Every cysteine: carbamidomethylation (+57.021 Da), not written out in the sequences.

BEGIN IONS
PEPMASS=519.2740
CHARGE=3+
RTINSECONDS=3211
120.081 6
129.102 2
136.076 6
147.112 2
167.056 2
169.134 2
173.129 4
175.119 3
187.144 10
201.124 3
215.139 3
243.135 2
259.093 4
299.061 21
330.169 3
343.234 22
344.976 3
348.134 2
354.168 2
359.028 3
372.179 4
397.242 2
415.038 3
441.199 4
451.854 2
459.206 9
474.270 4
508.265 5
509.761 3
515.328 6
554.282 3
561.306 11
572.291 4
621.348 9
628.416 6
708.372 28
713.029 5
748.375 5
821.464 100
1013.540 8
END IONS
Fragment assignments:
| m/z | ion |
|---|---|
| 147.112 | y1 |
| 343.234 | y3 |
| 474.270 | y4 |
| 561.306 | y5 |
| 708.372 | y6 |
| 821.464 | y7 |
| 201.124 | b2 |
| 330.169 | b3 |
| 459.206 | b4 |
| 572.291 | b5 |
| 129.102 | y1-H2O |
| 441.199 | b4-H2O |
| 554.282 | b5-H2O |
| 173.129 | a2 |
| 215.139 | int. LE-CO |
| 243.135 | int. LE |
| 259.093 | int. EE |
| 354.168 | int. LEE-H2O |
| 372.179 | int. LEE |
| 120.081 | immonium F |
| 136.076 | immonium Y |
Best hit: SLEEIYLFSMPVK
Probability correct: 0.99
Next best: n/a
Elemental formula: C73H114N14O21S | Calculated monoisotopic mass: 1554.8004 Da | Error: -0.1 ppm | Matched intensity: 69% | Protein match: Small ribosomal subunit protein uS5 (PPAR00522_LOCUS13820, A0A7S0V6W1) | Location: 56-68 | Observed mass: 1554.800 Da

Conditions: This one is from Polytomella sp. SAG 198.80. Sample details: strain: SAG 198.80; material: cells; medium: HBP medium with butyrate (1 gC/L); time: exponential growth phase. Protease: trypsin. MS/MS acquired on Q Exactive HF.